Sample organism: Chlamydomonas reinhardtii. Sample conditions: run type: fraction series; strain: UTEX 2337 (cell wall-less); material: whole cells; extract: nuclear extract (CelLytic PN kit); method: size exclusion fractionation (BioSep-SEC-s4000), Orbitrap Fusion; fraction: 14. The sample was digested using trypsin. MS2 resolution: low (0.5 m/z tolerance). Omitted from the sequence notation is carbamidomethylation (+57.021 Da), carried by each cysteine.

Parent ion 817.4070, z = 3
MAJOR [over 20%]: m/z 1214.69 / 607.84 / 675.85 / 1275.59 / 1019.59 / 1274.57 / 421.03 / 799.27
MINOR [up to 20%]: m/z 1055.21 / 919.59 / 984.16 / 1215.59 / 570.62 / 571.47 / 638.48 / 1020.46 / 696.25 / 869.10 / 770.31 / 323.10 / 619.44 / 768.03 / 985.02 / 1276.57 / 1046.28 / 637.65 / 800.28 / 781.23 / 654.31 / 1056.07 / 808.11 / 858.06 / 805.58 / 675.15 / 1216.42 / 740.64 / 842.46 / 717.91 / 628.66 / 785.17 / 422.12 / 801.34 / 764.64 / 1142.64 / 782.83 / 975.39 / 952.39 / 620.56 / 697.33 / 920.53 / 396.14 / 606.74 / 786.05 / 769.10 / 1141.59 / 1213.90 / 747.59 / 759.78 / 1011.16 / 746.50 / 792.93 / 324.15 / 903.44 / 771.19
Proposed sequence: AAAQAAETDGGAEPAAEEPEKPVLK, 90%
Modified residues: none
Elemental formula: C104H168N28O40
Error: +0.8 ppm
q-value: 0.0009
Protein match: Coiled-coil domain-containing protein 12 (CHLRE_12g518300v5, A8J673)
Residues: 16-40
Taxon: Chlamydomonas reinhardtii
Residues the ladder does not order: A3-Q4, D9-G10, G11-E13, P14-A15, A16-K25
Fragment annotation: 396.14 -> b5-NH3; 570.62 -> y10^2+; 654.31 -> y12^2+; 696.25 -> b8-H2O; 770.31 -> y23^3+; 782.83 -> y15^2+; 869.10 -> y17^2+; 919.59 -> y18^2+; 984.16 -> y19^2+; 1019.59 -> y20^2+; 1055.21 -> y21^2+